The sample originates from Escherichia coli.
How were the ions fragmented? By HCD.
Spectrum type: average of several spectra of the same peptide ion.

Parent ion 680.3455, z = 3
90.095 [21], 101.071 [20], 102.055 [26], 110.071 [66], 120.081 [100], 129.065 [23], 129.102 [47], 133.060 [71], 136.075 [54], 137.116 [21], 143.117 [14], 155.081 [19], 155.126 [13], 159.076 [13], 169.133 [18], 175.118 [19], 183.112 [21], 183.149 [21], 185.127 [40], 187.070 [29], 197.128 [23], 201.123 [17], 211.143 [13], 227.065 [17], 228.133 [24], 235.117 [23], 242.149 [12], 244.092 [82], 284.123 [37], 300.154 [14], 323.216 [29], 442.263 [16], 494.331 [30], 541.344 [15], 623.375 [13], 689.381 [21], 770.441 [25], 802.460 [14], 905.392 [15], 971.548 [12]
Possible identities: {"FDVHTNAEQNLFEPIVR(+10)": "fairly high, 90%"}
Modifications: a heavy SILAC label on R17 | Molecular formula: C85[13C]6H137N21[15N]4O28 | Share of listed intensity explained: 30% | Cleavages seen: 5 of 16 | Protein's organism: Escherichia coli
Matched peaks:
y1 +R(+10): 185.127
y4 +PIV: 494.331
y5 +E: 623.375
y6 +F: 770.441
y7 2+ +L: 442.263
imm Q: 101.071
imm E: 102.055
imm H: 110.071
imm F: 120.081